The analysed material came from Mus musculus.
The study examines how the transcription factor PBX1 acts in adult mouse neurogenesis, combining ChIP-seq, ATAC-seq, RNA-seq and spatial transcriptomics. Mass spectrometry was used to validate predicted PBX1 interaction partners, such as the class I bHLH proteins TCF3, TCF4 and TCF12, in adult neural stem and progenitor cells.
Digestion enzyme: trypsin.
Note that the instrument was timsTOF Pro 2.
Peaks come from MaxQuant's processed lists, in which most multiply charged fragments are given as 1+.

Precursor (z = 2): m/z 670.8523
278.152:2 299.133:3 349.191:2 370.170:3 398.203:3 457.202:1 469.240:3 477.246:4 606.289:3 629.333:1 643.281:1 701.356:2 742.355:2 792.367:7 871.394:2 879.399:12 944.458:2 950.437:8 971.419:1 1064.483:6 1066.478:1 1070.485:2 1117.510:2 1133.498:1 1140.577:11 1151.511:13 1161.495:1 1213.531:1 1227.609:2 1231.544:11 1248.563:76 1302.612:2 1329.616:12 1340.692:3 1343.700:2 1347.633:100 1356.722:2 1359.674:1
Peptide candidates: {"LSPVGWVSSSHGK": "high"}
Formula: C60H93N17O18
Monoisotopic mass: 1339.6884 Da
Explained intensity: 6%
Cleavages seen: 4 of 12
Species: Mus musculus
Precursor neutral mass: 1339.690 Da
Order taken from the database: P3-V4, G5-W6, V7-K13
Peak annotations: 701.356 y7, 944.458 y9, 1140.577 y11, 1227.609 y12, 1340.692 parent